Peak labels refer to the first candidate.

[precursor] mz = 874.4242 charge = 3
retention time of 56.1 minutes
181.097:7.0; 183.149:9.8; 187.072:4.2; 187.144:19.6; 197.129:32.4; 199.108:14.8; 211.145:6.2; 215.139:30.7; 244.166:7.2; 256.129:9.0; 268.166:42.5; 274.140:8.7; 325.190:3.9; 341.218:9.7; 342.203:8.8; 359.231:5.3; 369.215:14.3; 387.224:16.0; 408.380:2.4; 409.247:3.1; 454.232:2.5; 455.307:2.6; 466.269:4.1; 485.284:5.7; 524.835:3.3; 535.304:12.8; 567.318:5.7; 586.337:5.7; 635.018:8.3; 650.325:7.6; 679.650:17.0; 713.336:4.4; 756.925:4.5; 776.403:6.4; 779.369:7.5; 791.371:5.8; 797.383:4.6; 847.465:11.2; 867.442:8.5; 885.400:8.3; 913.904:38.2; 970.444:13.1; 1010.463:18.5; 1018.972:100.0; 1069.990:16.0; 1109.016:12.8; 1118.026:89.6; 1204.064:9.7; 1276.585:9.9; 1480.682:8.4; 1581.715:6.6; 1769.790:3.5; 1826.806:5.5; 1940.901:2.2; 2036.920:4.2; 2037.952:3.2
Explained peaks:
1018.972	y18(2+)
1118.026	y20(2+)
268.166	b3-H2O
913.904	y16(2+)
197.129	b2-H2O
215.139	b2
187.144	a2
1010.463	y18-NH3(2+)
387.224	b4
199.108	internal-TP
369.215	b4-H2O
970.444	y17(2+)
1109.016	y20-H2O(2+)
535.304	y4
1276.585	y10
183.149	internal-PL-CO
1204.064	y22(2+)
256.129	internal-TAT-H2O
274.140	internal-TAT
1480.682	y12
885.400	y15(2+)
650.325	y5
779.369	y6
181.097	y3-H2O(2+)
1581.715	y13
211.145	internal-PL
791.371	y13(2+)
567.318	b6-H2O
1826.806	y16
359.231	a4
2036.920	y18
466.269	b5-H2O
325.190	internal-PLGG
1769.790	y15
409.247	internal-PTPL
Assignment: LTATPTPLGGMTGFHMQTEDRTMK
Probability correct: 99%
Not ruled out: none
Formula: C111H181N31O36S3 | Calculated monoisotopic mass: 2620.2448 Da | Share of listed intensity explained: 81% | Cleavages seen: 12 of 23 | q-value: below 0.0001 | Source protein: Splicing factor 3B subunit 1 (Sf3b1, Q99NB9) | Precursor neutral mass: 2620.251 Da | Order not fixed by the main ion series: L1-T2, A3-T4, P5-T6, G10-M11, G13-F14, H15-T18, R21-K24

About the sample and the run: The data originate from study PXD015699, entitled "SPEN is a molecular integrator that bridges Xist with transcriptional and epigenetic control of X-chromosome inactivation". Material from Mus musculus was analysed. Sample details: material: nuclear extract; extract: GFP-trap immunoprecipitate. Enzymatic digestion was performed using trypsin. Fragmentation: HCD; instrument: Q Exactive HF-X.